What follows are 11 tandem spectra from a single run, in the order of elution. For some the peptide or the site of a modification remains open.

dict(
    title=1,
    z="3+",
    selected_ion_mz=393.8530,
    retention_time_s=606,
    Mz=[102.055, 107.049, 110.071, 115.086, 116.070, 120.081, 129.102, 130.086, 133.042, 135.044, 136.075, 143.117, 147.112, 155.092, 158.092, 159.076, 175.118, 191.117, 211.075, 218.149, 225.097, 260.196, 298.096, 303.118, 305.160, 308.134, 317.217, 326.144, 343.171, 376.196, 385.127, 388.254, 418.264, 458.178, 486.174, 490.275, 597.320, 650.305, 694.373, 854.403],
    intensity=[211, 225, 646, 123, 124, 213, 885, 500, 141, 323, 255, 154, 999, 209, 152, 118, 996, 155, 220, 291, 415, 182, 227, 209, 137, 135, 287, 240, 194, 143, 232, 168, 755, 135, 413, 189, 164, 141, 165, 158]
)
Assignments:
110.071  H immonium
129.102  y1-H2O
130.086  y1-NH3
133.042  C(cam) immonium
136.075  Y immonium
147.112  y1
159.076  TG internal
225.097  SH internal
260.196  y2
298.096  HC[+57.0215] internal
308.134  b3-H2O
317.217  y3
326.144  b3
385.127  SHC[+57.0215] internal
418.264  y4
458.178  a4
486.174  b4
694.373  y6
854.403  y7
Top hit: TSHC[+57.0215]P[+15.9949]YTGLK
Conf.: 60%

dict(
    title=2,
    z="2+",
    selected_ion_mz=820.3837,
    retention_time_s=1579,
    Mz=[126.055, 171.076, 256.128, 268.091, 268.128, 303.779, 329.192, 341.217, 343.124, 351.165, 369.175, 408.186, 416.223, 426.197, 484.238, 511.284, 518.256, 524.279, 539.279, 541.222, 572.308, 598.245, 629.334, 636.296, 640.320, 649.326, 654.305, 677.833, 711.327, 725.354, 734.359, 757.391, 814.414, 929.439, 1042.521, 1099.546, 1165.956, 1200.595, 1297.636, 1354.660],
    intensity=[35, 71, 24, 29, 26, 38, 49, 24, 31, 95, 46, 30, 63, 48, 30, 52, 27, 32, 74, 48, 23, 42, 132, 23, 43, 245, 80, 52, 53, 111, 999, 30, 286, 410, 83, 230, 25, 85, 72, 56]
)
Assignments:
171.076  P[+15.9949]G internal
256.128  GPT internal
268.091  b3-H2O
268.128  P[+15.9949]GP internal
343.124  b4
369.175  P[+15.9949]GPT internal
416.223  y4
426.197  P[+15.9949]GPTG internal
484.238  PTGID internal
539.279  P[+15.9949]GPTGI internal
541.222  b6
572.308  y6
598.245  b7
629.334  y7
640.320  y14-H2O++
649.326  y14++
677.833  y15++
711.327  b8
725.354  y16-H2O++
734.359  y16++
757.391  y8
814.414  y9
929.439  y10
1042.521  y11
1099.546  y12
1200.595  y13
1297.636  y14
1354.660  y15
Top hit: GDP[+15.9949]GPTGIDGQGGVAGP[+15.9949]R
Conf.: 75%

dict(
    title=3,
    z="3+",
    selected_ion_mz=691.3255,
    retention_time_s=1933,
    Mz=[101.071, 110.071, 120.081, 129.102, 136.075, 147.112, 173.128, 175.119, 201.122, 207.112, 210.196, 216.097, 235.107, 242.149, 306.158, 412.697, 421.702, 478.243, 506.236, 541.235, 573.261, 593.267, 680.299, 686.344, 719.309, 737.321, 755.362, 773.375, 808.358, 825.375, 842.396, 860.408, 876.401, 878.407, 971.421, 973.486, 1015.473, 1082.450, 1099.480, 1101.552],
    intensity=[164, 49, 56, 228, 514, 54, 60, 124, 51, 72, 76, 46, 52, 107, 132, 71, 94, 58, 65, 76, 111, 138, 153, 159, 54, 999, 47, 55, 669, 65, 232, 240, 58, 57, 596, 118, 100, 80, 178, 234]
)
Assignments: none made
Top hit: unknown

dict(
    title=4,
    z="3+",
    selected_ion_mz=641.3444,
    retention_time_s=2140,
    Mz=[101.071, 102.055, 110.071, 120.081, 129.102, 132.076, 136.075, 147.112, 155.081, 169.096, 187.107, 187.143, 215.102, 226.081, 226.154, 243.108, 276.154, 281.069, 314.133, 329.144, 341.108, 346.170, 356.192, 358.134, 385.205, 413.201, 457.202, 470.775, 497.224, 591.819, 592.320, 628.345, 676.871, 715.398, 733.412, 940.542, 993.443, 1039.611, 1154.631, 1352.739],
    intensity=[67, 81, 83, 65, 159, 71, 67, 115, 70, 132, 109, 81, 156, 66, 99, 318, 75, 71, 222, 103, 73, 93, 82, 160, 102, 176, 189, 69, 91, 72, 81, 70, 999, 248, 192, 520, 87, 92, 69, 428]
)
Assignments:
101.071  Q immonium
102.055  E immonium
129.102  y1-H2O
147.112  y1
187.107  a2
215.102  b2
226.154  PK internal
243.108  NQ internal
276.154  y2
314.133  PTD internal
329.144  b3
356.192  NQI internal
358.134  DNQ internal
413.201  PTDV internal
457.202  b4
470.775  y8++
628.345  y11++
676.871  y12++
715.398  y6
733.412  y13++
940.542  y8
1039.611  y9
1154.631  y10
1352.739  y12
Top hit: VDNQIPTDVPKPQTIEK
Conf.: 99%
Modifications: none
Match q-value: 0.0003

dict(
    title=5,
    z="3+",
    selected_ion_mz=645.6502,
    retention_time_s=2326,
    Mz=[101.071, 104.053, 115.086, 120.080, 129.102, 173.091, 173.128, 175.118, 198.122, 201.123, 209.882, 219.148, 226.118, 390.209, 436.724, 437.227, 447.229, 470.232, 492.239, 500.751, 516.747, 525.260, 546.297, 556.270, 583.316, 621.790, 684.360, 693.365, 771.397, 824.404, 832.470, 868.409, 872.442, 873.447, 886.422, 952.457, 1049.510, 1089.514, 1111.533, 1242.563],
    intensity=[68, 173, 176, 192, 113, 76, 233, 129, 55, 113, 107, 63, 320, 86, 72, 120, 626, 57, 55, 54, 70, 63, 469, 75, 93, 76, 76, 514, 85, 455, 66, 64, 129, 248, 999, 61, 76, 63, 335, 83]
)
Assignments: none made
Top hit: no confident match

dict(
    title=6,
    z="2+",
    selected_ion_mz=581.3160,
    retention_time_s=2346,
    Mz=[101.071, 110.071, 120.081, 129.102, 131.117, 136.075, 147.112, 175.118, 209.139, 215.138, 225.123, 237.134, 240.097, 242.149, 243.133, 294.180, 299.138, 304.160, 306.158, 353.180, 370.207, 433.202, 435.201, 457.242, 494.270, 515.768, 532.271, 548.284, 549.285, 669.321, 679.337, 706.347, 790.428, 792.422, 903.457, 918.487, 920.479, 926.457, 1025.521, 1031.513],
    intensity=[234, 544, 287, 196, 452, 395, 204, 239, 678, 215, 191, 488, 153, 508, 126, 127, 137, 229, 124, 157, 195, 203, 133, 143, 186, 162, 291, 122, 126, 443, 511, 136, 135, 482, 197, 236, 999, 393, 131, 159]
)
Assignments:
101.071  Q immonium
120.081  F immonium
175.118  y1
225.123  b2-NH3
242.149  b2
304.160  y2
353.180  b3-NH3
370.207  b3
433.202  y3
515.768  y8-H2O++
532.271  y4
679.337  y5
792.422  y6
903.457  y7-NH3
920.479  y7
1031.513  y8-NH3
Top hit: LQQLFVEER
Conf.: 99%
Modifications: none
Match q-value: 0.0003

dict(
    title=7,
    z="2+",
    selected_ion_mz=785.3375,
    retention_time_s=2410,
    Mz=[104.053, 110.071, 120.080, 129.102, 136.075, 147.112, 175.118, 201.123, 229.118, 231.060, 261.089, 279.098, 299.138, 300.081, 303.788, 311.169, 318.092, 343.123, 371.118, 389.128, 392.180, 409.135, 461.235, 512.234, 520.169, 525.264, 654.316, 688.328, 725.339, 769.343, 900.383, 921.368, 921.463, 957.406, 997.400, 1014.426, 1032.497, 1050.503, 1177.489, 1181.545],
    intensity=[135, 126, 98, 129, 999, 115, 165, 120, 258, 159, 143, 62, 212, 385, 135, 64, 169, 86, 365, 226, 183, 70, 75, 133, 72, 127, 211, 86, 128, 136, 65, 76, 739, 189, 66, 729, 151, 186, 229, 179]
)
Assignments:
104.053  M immonium
136.075  Y immonium
175.118  y1
201.123  a2
229.118  b2
279.098  DY internal
392.180  b3
654.316  y5
769.343  y6
900.383  y7
957.406  y8
997.400  y9-NH3
1014.426  y9
1177.489  y10
Top hit: IDYYGGMDSTYQR picked at isotope +1
Conf.: 99%
Modifications: none
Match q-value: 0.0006

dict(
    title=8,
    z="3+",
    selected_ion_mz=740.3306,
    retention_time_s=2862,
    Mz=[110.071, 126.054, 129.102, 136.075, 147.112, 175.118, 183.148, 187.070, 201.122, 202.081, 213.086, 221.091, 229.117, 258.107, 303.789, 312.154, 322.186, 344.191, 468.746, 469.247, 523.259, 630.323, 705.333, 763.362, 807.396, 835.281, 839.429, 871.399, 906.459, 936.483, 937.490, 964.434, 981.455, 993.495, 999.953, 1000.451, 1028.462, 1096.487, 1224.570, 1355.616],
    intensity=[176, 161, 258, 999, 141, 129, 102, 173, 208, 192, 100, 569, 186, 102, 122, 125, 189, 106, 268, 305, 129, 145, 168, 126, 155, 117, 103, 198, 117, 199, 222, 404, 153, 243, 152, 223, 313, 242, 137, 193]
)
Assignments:
136.075  Y immonium
175.118  y1
187.070  GE internal
201.122  SL internal
202.081  NS internal
221.091  b2
258.107  AGE internal
322.186  y2
523.259  y4
763.362  y13++
871.399  y15++
964.434  y17++
981.455  y8
999.953  y18++
1000.451  y18++ M+1
1028.462  y19++
1096.487  y9
1224.570  y10
1355.616  y11
Top hit: YGAGESEGIMKDEESLNSFR
Conf.: 99%
Modifications: none
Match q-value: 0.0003

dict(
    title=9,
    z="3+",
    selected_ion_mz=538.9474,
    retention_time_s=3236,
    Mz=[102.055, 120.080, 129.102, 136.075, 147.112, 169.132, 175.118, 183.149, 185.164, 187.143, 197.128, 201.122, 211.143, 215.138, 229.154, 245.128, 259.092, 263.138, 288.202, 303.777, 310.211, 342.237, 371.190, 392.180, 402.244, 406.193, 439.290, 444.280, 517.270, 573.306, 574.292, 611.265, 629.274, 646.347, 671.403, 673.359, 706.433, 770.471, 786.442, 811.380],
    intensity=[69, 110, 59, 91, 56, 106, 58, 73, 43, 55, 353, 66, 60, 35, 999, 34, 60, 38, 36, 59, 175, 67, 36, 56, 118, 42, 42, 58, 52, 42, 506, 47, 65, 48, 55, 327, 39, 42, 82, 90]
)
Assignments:
102.055  E immonium
175.118  y1
288.202  y2
371.190  b3
402.244  y3
517.270  y4
574.292  y5
611.265  b5-H2O
629.274  b5
673.359  y6
786.442  y7
811.380  b7-H2O
Top hit: QLEEEVTLVGN[+0.9840]NLR
Conf.: 98%
Modifications: deamidation on N11
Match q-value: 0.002

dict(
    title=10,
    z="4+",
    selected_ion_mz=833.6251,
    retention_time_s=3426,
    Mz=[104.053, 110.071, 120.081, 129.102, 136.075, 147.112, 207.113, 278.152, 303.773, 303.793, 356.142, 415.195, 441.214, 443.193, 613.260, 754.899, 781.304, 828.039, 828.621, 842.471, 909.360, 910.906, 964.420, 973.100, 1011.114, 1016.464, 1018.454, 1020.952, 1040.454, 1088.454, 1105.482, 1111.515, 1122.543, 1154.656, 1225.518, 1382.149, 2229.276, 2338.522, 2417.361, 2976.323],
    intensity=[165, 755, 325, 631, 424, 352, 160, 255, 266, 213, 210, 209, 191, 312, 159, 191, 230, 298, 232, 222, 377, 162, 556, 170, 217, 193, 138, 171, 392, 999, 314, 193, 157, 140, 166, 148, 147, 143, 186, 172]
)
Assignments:
104.053  M immonium
110.071  H immonium
120.081  F immonium
129.102  y1-H2O
136.075  Y immonium
147.112  y1
278.152  y2
356.142  PEE internal
441.214  y3
613.260  y9++
781.304  b7
828.621  parent-H2O++++
909.360  b8
910.906  y14++
1088.454  y8
1105.482  b10-H2O
1225.518  y9
Top hit: ADINHDDQLTKEEYTAFLHPEEYEYMK picked at isotope +2
Conf.: 90%
Modifications: none
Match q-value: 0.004

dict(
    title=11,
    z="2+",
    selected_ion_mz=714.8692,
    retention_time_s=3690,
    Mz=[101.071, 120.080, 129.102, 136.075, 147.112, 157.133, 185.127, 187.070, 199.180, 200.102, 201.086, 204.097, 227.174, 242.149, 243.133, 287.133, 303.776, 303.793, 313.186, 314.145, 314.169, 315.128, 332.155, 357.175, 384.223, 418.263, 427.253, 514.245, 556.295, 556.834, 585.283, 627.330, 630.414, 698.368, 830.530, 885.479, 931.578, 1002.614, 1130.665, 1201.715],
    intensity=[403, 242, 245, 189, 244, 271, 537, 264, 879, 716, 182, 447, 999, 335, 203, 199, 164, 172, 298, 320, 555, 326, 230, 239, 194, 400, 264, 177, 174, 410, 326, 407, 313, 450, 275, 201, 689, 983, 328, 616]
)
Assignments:
101.071  Q immonium
157.133  a2
185.127  b2
187.070  y2-NH3
204.097  y2
287.133  QSA internal
313.186  ALQ internal
314.145  y3-H2O
314.169  b3
315.128  y3-NH3
332.155  y3
384.223  AALQ internal
427.253  b4
556.295  b5
627.330  b6
698.368  b7
Top hit: IAELEAALQSAQNA
Conf.: 99%
Modifications: none
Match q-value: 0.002

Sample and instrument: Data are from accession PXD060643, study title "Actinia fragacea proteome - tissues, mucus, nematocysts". The sample material stems from Actinia fragacea. Sample details: extract: SDT buffer protein extract, trypsin digest. The peptides result from digestion with trypsin. Note that the data were acquired on Q Exactive HF with HCD fragmentation.